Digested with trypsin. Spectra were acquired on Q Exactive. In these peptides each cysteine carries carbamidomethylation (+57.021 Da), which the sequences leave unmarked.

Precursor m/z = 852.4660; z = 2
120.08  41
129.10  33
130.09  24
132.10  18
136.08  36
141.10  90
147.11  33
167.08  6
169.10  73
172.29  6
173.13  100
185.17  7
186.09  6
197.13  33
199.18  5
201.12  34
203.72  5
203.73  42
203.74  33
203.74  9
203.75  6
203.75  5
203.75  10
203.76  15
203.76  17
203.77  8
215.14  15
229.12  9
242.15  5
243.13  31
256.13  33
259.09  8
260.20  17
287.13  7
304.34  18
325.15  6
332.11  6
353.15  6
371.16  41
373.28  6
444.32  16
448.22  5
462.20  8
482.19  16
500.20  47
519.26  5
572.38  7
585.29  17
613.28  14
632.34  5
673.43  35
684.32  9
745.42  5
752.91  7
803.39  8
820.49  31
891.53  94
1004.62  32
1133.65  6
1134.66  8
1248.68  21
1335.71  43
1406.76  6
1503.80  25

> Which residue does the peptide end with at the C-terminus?
Lysine (K)

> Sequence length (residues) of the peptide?
16 residues long.

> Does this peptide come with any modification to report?
No.

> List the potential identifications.
TVPASDEIAFTQALLK
Confidence in the match: high, 99%

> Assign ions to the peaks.
imm. F (120.08) | y1-H2O (129.10) | y1-NH3 (130.09) | internal PA-CO (141.10) | y1 (147.11) | internal PA (169.10) | a2 (173.13) | internal VP (197.13) | b2 (201.12) | internal EI-CO (215.14) | internal EI (243.13) | internal PAS (256.13) | y2 (260.20) | internal SDE (332.11) | internal PASD (371.16) | y3 (373.28) | y4 (444.32) | internal AFTQ (448.22) | internal PASDE (500.20) | y5 (572.38) | internal PASDEI (613.28) | y6 (673.43) | y7 (820.49) | y8 (891.53) | y9 (1004.62) | y10 (1133.65) | y10 13C (1134.66) | y11 (1248.68) | y12 (1335.71) | y13 (1406.76) | y14 (1503.80)

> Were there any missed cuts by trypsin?
The peptide contains none.

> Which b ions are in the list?
b2.

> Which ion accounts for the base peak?
The m/z 173.13 peak is a2, meaning the first 2 residues (TV), charge 1+, minus CO.